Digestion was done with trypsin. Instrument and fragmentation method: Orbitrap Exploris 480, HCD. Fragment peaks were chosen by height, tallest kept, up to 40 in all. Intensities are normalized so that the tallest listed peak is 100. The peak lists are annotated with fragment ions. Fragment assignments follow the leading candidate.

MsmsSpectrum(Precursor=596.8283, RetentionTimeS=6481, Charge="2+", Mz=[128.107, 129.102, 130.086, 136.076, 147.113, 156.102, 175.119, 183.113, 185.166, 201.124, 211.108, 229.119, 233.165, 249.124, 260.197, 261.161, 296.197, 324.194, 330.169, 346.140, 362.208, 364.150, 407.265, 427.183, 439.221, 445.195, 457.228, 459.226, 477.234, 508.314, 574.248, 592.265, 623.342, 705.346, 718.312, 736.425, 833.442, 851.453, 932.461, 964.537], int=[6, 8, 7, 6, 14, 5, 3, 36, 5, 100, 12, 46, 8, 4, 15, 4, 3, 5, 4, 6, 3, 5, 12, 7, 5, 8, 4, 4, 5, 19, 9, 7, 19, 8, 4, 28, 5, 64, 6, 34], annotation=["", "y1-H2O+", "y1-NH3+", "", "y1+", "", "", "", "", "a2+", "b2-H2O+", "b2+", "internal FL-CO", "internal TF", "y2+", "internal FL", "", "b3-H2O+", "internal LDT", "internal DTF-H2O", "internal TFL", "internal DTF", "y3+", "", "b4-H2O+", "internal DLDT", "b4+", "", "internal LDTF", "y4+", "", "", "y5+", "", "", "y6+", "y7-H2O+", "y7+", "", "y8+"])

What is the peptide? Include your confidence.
{"EVIDLDTFLK": 0.99}

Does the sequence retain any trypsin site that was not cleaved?
No site was missed.